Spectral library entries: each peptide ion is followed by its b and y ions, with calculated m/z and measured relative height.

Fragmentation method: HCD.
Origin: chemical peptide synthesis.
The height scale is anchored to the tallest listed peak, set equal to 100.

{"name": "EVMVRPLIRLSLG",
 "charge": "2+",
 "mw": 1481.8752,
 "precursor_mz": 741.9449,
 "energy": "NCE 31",
 "mzs": [189.12,229.12,360.16,512.83,545.34,547.83,562.37,604.37,615.33,627.89,647.89,677.42,704.43,868.56,938.55],
 "intensities": [10,27,21,8,8,23,6,6,26,12,18,100,24,91,6],
 "assignment": ["y2","b2","b3","y9^2+","y5","b9^2+","y10^2+","b10^2+","b5","y11^2+","b11^2+","y12^2+","b12^2+","y8","b8"]}

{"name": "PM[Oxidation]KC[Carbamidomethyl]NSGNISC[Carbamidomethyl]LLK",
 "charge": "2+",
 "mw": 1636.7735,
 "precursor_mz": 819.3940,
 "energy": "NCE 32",
 "mzs": [147.11,245.10,260.20,373.19,373.28,453.18,509.73,533.22,533.31,553.24,620.34,633.26,647.26,689.80,697.35,733.43,734.30,746.34,770.87,847.47,904.49,905.36,991.52,1018.44,1105.57,1265.60,1378.59,1393.69],
 "intensities": [53,93,57,27,23,7,7,10,33,7,73,13,13,13,63,20,7,7,17,7,33,7,40,17,60,100,7,60],
 "assignment": ["y1","b2","y2","b3","y3","b8^2+","b9^2+","b4","y4","b10^2+","y5","b11^2+","b5","b12^2+","y12^2+","y6","b6","b13^2+","y13^2+","y7","y8","b8","y9","b9","y10","y11","b12","y12"]}

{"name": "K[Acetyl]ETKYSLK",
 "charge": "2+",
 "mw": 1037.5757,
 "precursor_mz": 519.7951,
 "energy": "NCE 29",
 "mzs": [147.11,260.20,300.16,347.23,370.22,390.20,401.20,446.74,510.29,529.30,638.39,692.36,739.43,779.39,868.48,892.48],
 "intensities": [88,18,44,19,2,6,17,2,25,8,17,15,100,31,36,45],
 "assignment": ["y1","y2","b2","y3","y6^2+","b6^2+","b3","b7^2+","y4","b4","y5","b5","y6","b6","y7","b7"]}

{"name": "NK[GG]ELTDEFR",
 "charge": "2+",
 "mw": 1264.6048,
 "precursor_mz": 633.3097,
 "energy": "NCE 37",
 "mzs": [175.12,300.16,322.19,357.19,451.23,486.23,566.26,667.30,780.39,909.43],
 "intensities": [39,9,38,19,31,9,12,57,83,100],
 "assignment": ["y1","b4^2+","y2","b2","y3","b3","y4","y5","y6","y7"]}

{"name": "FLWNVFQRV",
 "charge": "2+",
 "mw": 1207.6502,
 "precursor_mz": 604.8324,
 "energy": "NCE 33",
 "mzs": [261.16,274.19,402.25,447.24,474.76,531.30,549.31,561.28,648.38,660.35,762.43,948.51,1061.59],
 "intensities": [15,9,12,3,1,2,63,4,35,3,78,100,9],
 "assignment": ["b2","y2","y3","b3","y7^2+","y8^2+","y4","b4","y5","b5","y6","y7","y8"]}

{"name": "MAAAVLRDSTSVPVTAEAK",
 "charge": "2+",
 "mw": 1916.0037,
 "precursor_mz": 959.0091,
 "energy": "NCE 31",
 "mzs": [147.11,218.15,345.16,347.19,418.23,444.23,519.28,715.40,750.40,828.44,1016.52,1103.55,1202.62,1204.61,1398.74,1499.79,1570.83,1699.87,1770.91],
 "intensities": [15,21,5,9,10,4,20,52,3,4,5,12,100,3,19,8,9,24,10],
 "assignment": ["y1","y2","b4","y3","y4","b5","y5","y7","b15^2+","b8","b10","b11","b12","y12","b14","b15","b16","b17","b18"]}

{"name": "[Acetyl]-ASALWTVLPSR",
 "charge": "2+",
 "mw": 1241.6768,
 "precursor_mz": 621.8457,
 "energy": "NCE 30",
 "mzs": [175.12,201.09,262.15,272.12,359.20,385.21,429.75,472.29,571.29,571.36,672.40,858.48,971.57,1042.60],
 "intensities": [8,9,2,100,61,69,2,47,10,27,73,90,15,1],
 "assignment": ["y1","b2","y2","b3","y3","b4","y7^2+","y4","b5","y5","y6","y7","y8","y9"]}